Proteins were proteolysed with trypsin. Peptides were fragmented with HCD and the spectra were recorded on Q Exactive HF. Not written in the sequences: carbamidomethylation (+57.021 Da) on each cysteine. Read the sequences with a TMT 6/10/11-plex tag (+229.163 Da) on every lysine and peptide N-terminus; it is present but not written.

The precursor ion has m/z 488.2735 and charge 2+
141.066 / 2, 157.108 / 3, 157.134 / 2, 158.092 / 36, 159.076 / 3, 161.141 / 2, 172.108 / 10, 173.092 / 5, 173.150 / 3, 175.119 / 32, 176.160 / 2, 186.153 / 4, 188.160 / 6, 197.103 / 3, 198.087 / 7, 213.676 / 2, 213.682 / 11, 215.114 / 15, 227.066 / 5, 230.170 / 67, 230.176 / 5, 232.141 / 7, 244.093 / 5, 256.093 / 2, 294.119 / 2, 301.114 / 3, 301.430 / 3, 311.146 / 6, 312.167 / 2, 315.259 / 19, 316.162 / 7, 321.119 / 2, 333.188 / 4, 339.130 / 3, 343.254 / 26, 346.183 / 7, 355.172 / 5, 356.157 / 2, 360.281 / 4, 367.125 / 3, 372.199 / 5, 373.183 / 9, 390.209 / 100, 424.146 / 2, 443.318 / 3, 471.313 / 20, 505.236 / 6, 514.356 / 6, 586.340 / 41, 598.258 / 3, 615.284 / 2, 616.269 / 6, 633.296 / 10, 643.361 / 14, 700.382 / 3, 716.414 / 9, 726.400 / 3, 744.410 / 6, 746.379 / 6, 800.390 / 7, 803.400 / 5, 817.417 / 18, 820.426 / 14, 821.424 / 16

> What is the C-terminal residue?
R, arginine.

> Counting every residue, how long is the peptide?
The peptide is 7 residues long.

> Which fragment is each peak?
390.209 → y4
230.170 → whole tag
586.340 → b3
158.092 → y1-NH3
175.119 → y1
343.254 → b1
471.313 → b2
315.259 → a1
215.114 → y2-NH3
643.361 → b4
633.296 → y6
716.414 → a5
373.183 → y4-NH3
316.162 → y3-NH3
232.141 → y2
744.410 → b5
505.236 → y5
616.269 → y6-NH3
372.199 → y4-H2O
244.093 → QD internal
333.188 → y3
443.318 → a2
157.108 → y1-H2O
726.400 → b5-H2O
159.076 → GT internal
301.114 → QDG internal
141.066 → GT-H2O internal
615.284 → y6-H2O

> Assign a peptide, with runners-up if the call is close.
1. IQDGTGR (confidence 99%)

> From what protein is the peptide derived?
Adaptin ear-binding coat-associated protein 1 (Necap1, Q9CR95), residues 96 to 102.

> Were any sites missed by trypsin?
It has none.

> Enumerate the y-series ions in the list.
y1, y2, y3, y4, y5 and y6.

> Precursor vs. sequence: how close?
theoretical_mz=488.2747; error=-2.4 ppm.